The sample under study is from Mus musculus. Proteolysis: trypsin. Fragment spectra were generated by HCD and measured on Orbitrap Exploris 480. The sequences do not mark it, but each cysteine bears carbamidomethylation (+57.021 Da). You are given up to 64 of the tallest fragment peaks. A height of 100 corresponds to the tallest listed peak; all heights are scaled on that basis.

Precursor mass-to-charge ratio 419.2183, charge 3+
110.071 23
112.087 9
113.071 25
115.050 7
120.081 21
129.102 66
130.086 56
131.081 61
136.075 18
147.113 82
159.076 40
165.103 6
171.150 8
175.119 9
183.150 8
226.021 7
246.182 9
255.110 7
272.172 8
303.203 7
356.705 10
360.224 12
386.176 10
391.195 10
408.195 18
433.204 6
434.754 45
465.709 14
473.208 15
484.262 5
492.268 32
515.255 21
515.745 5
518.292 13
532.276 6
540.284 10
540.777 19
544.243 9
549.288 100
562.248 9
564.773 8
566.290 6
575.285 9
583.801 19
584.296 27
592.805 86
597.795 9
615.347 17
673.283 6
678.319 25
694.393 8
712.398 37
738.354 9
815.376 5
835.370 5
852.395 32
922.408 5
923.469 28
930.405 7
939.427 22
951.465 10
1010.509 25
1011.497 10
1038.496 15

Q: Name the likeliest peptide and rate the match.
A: ASNDRPPGTGGVK
Probability correct: 99%

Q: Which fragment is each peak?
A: y1 147.113; y2 246.182; y3 303.203; y4 360.224; y6 518.292; y7 615.347; y8 712.398; y8(2+) 356.705; y9(2+) 434.754; y10(2+) 492.268; y11(2+) 549.288; y12(2+) 592.805; b2 159.076; b5 544.243; b7 738.354; y1-18 129.102; y1-17 130.086; y8-18 694.393; y11-18(2+) 540.284; y11-17(2+) 540.777; y12-18(2+) 583.801; y12-17(2+) 584.296; b3-18 255.110; a2 131.081; internal-GG 115.050; internal-NDR 386.176; internal-SNDR 473.208; imm(R-17) 112.087

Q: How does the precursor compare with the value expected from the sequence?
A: The m/z should be 419.2178 in theory, so the error is +1.1 ppm.